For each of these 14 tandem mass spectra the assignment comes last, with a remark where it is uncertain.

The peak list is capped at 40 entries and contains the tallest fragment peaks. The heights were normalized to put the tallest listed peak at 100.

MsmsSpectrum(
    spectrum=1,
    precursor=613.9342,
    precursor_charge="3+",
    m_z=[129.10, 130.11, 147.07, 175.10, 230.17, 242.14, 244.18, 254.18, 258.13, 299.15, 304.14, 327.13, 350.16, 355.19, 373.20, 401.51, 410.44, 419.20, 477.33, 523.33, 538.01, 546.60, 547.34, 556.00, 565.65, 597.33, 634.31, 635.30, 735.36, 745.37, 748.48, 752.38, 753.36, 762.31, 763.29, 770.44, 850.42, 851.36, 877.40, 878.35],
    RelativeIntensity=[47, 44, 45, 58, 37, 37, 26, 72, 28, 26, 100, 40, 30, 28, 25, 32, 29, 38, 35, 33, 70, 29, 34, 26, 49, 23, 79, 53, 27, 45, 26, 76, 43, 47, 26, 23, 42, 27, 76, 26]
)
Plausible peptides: {"RPSS[+79.9663]LNDLDQSQDER": 0.55, "RPS[+79.9663]SLNDLDQSQDER": 0.45}
Ions assigned (first sequence): a1 at 129.10 | y1 at 175.10 | b2 at 254.18 | y2 at 304.14 | y3 at 419.20 | b5-H3PO4 at 523.33 | y4 at 547.34 | y5 at 634.31 | b6 at 735.36 | b7-H3PO4 at 752.38 | b7-H3PO4 isotope at 753.36 | y6 at 762.31 | y6 isotope at 763.29 | b7 at 850.42 | b7 isotope at 851.36 | y7 at 877.40 | y7 isotope at 878.35

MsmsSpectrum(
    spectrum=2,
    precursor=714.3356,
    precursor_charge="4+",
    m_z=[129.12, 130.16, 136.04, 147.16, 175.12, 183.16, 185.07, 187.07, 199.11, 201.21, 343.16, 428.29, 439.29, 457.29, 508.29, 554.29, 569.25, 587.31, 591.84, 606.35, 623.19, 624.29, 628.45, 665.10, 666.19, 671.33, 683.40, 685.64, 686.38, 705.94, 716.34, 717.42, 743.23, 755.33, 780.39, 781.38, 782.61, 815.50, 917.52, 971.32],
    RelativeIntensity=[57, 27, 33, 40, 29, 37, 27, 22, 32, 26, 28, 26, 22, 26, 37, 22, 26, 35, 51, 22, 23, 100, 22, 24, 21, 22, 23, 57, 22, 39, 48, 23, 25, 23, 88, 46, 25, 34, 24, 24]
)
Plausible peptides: unassigned

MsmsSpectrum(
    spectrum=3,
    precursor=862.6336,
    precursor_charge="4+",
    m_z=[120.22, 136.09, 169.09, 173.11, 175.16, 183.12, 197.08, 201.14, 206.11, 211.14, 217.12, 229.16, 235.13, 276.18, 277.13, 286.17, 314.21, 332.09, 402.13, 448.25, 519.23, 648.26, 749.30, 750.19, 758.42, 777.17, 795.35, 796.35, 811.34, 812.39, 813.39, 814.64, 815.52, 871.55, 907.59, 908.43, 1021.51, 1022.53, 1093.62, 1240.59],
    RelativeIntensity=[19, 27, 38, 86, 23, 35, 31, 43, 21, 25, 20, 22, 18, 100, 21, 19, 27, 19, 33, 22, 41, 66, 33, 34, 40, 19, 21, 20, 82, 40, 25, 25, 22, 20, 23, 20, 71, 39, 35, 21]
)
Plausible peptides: unknown

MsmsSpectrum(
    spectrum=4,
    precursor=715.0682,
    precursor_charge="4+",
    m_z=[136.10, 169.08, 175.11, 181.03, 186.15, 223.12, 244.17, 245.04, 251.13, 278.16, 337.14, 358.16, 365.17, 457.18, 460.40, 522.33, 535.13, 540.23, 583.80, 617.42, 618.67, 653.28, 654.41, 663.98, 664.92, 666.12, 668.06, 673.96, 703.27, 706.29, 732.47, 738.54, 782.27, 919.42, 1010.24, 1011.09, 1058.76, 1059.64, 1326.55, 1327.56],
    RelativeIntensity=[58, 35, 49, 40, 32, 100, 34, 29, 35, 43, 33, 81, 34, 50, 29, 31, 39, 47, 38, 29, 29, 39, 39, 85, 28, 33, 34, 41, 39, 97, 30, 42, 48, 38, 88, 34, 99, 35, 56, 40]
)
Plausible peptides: {"SYNVT[+79.9663]PPPIEESHPYFHEIYSDR": 0.95}
Residues whose order the peaks leave open: S1-Y2, V4-T5, P8-E11, P14-F16, Y20-D22
Ions assigned: immonium Y at 136.10 | y1 at 175.11 | a2 at 223.12 | b2 at 251.13 | a3 at 337.14 | b3 at 365.17 | y7²⁺ at 460.40 | y4 at 540.23 | y5 at 653.28 | b11²⁺ at 654.41 | y10²⁺ at 663.98 | y16³⁺ at 673.96 | y17³⁺ at 706.29 | y11²⁺ at 732.47 | y18³⁺ at 738.54 | y6 at 782.27 | y7 at 919.42 | y16²⁺ at 1010.24 | y17²⁺ at 1058.76 | y10 at 1326.55 | y10 isotope at 1327.56

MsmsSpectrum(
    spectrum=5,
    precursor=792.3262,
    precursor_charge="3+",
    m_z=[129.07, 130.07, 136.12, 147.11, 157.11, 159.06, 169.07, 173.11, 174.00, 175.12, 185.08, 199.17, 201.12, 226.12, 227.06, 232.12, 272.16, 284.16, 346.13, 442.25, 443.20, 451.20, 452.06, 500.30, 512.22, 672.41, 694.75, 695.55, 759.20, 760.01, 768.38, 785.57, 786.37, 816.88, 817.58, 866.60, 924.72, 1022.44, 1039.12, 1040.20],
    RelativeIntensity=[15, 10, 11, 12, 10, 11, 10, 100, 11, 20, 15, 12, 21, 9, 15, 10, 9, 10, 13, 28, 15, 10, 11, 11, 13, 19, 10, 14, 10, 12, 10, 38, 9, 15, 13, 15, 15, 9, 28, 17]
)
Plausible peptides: {"SIDDDVDENEEDAYRS[+79.9663]PLGR": 0.99}
Residues whose order the peaks leave open: S1-I2, D3-D12, A13-S16, P17-L18
Ions assigned: immonium Y at 136.12 | y1-H2O at 157.11 | a2 at 173.11 | y1 at 175.12 | b2 at 201.12 | y2 at 232.12 | y4 at 442.25 | y8²⁺ at 500.30 | y14-H3PO4²⁺ at 816.88 | y18-H3PO4²⁺ at 1039.12

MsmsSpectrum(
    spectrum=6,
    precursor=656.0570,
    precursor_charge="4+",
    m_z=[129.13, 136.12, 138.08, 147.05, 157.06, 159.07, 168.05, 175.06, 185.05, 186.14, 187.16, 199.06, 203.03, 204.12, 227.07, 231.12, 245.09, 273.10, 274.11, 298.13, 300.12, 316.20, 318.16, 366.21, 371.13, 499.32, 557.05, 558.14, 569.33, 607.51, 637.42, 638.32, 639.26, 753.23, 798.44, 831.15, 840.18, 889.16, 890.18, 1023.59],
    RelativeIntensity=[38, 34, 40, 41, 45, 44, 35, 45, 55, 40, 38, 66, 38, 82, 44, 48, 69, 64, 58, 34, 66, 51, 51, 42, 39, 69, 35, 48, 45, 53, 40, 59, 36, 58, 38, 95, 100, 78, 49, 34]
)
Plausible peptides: no peptide assigned

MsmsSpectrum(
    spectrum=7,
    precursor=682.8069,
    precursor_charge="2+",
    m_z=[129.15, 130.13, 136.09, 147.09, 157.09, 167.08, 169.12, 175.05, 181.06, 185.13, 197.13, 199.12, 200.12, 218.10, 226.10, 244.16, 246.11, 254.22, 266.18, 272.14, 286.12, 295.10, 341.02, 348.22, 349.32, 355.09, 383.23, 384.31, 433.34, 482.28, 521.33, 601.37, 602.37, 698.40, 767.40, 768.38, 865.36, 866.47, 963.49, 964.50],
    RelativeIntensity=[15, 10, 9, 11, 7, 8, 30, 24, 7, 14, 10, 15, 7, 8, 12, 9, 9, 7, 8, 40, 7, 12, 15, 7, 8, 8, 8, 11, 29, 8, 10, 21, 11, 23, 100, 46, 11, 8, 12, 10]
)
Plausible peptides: not identified

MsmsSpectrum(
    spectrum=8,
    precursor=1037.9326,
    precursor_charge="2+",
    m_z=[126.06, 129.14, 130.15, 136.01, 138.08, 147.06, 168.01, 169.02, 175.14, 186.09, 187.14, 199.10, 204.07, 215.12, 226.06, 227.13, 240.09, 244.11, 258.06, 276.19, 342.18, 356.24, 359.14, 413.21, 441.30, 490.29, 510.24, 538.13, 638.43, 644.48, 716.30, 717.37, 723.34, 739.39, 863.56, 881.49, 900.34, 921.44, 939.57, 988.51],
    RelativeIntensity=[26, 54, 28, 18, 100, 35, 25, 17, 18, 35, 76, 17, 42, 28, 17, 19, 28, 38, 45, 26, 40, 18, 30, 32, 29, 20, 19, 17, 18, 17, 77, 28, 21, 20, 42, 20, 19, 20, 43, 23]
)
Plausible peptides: unassigned

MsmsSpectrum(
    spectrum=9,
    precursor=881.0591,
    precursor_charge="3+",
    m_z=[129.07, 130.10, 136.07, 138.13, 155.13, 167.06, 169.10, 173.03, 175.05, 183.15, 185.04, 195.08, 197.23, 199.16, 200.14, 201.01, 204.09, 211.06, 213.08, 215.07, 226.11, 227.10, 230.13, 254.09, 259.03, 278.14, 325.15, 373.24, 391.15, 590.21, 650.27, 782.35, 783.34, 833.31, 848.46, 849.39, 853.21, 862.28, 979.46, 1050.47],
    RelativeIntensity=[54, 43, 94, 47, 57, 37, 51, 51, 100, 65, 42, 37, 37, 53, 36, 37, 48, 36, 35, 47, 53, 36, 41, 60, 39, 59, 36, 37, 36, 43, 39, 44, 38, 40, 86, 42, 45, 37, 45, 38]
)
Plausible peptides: none found

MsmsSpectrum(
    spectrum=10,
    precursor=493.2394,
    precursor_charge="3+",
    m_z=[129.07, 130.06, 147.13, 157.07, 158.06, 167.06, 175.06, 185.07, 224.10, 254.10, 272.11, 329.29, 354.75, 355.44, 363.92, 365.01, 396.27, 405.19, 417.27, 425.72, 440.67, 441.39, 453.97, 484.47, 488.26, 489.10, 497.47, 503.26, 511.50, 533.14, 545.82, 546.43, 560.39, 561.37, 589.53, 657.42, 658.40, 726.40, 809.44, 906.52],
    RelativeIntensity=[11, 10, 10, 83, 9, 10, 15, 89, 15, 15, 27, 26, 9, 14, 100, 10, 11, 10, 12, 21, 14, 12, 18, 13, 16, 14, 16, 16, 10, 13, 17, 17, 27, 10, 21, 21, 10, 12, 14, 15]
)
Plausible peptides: {"SPSPSPTS[+79.9663]PGSLRK": 0.90}
Residues whose order the peaks leave open: S1-P2, P4-S8, S11-R13
Ions assigned: y1-H2O at 129.07 | y1 at 147.13 | a2 at 157.07 | b2-H2O at 167.06 | b2 at 185.07 | b3-H2O at 254.10 | b3 at 272.11 | y6²⁺ at 329.29 | y7-H3PO4²⁺ at 363.92 | b10²⁺ at 488.26 | y4 at 503.26 | y10-H2O²⁺ at 546.43 | y5 at 560.39 | y5 isotope at 561.37 | y6 at 657.42 | y6 isotope at 658.40 | y7-H3PO4 at 726.40

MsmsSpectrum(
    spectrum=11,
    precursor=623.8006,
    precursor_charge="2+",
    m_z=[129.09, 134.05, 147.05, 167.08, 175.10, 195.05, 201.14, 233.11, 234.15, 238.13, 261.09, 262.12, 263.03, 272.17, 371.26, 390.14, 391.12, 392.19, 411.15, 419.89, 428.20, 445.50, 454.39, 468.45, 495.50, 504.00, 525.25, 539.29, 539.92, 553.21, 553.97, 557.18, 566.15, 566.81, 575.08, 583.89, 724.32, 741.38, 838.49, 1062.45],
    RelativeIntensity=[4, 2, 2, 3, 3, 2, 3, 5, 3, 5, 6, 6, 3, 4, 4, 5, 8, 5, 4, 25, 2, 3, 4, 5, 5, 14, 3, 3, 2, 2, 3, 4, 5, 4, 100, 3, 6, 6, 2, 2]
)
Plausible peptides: {"AAVS[+79.9663]PPSERPR": 0.99}
Residues whose order the peaks leave open: A1-S4, P6-S7
Ions assigned: y1 at 175.10 | y2 at 272.17 | y6²⁺ at 371.26 | b4-H2O at 391.12 | y7²⁺ at 419.89 | y3 at 428.20 | y8-H3PO4²⁺ at 454.39 | y9-H3PO4²⁺ at 504.00 | y4 at 557.18 | prec-H3PO4²⁺ at 575.08 | y6-NH3 at 724.32 | y6 at 741.38 | y7 at 838.49

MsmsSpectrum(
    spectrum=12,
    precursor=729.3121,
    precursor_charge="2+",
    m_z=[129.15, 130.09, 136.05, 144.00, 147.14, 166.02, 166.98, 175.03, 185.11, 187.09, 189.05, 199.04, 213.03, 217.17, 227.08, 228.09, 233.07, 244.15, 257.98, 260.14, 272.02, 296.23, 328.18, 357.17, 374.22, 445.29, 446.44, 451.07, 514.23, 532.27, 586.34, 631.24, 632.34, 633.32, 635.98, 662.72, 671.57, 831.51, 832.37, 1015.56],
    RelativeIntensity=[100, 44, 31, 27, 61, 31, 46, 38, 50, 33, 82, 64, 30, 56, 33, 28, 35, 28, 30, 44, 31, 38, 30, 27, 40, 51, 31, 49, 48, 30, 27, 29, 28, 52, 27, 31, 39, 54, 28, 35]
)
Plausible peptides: {"DTENS[+79.9663]PTTSANLK": 0.95}
Residues whose order the peaks leave open: D1-T2, E3-S5, P6-T7
Ions assigned: y1-H2O at 129.15 | y1 at 147.14 | a2 at 189.05 | b2-H2O at 199.04 | b2 at 217.17 | y2 at 260.14 | b3-H2O at 328.18 | y3-NH3 at 357.17 | y3 at 374.22 | y4 at 445.29 | y5 at 532.27 | y6 at 633.32 | y8 at 831.51 | y8 isotope at 832.37

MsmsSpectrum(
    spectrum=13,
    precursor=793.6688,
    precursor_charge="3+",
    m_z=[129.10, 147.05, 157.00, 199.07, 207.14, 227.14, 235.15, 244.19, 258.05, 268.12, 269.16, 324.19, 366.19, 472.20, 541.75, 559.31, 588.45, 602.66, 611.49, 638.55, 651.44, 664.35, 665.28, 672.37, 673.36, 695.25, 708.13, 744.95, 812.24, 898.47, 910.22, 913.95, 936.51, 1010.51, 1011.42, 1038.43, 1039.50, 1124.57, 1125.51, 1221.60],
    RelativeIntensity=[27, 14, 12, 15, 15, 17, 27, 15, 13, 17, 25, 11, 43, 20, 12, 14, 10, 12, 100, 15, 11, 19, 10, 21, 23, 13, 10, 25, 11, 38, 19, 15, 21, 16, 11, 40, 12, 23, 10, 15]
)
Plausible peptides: {"RAEDSYTSQHTS[+79.9663]PESEGAPHL": 0.90, "RAEDSYTSQHT[+79.9663]SPESEGAPHL": 0.05}
Residues whose order the peaks leave open: R1-D4, Y6-Q9, T11-S12, P13-A18
Ions assigned (first sequence): a1 at 129.10 | y2 at 269.16 | y3 at 366.19 | b4 at 472.20 | b5 at 559.31 | b10²⁺ at 588.45 | y11²⁺ at 602.66 | b12-H3PO4²⁺ at 673.36 | y9 at 936.51 | b9 at 1038.43 | b9 isotope at 1039.50 | b20²⁺ at 1124.57

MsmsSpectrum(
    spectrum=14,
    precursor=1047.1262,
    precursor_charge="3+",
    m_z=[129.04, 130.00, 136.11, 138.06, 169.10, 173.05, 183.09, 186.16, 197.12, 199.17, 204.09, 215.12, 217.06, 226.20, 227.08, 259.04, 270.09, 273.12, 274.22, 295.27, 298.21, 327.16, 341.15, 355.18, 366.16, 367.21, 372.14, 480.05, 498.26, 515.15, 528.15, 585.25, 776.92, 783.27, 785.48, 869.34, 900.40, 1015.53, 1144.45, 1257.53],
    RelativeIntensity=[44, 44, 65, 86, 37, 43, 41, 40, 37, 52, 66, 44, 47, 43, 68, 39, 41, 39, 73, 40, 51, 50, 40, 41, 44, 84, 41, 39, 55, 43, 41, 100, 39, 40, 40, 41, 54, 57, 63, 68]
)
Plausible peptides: none found

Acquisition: Source organism: Mus musculus. Acquisition was done on Orbitrap Fusion Lumos. Fragment m/z values are accurate only to about 0.5.